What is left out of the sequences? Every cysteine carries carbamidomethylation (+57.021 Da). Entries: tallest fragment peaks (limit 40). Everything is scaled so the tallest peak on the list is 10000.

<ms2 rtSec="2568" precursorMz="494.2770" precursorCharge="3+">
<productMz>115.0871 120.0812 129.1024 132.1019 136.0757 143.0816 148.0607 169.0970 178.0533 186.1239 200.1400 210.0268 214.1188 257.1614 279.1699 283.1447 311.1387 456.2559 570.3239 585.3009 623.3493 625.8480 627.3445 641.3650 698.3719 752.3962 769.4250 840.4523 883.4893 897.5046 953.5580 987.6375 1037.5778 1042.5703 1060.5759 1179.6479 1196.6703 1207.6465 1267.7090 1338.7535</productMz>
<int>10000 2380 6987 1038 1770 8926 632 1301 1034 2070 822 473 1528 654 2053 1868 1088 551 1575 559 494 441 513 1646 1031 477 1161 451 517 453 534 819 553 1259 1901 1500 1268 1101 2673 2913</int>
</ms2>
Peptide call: AAAAGKQELAKYFL - confident
Modifications: none | Error: +0.4 ppm | Intensity explained: 69% | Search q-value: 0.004 | Protein's organism: Homo sapiens | Neutral mass: 1479.809 Da
Fragment annotation:
a2: 115.0871
F immonium: 120.0812
y1: 132.1019
Y immonium: 136.0757
b2: 143.0816
a3: 186.1239
internal-AK: 200.1400
b3: 214.1188
internal-KQ: 257.1614
y2: 279.1699
internal-YF-CO: 283.1447
internal-YF: 311.1387
b10++: 456.2559
y4: 570.3239
y11-NH3++: 625.8480
y5: 641.3650
b9: 840.4523
y7: 883.4893
y10-NH3: 1179.6479
y10: 1196.6703
y11: 1267.7090
y12: 1338.7535

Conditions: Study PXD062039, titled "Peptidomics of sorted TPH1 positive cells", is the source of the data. Species sampled: Homo sapiens. No protease digestion was performed before the peptides were measured. Instrument: Q Exactive.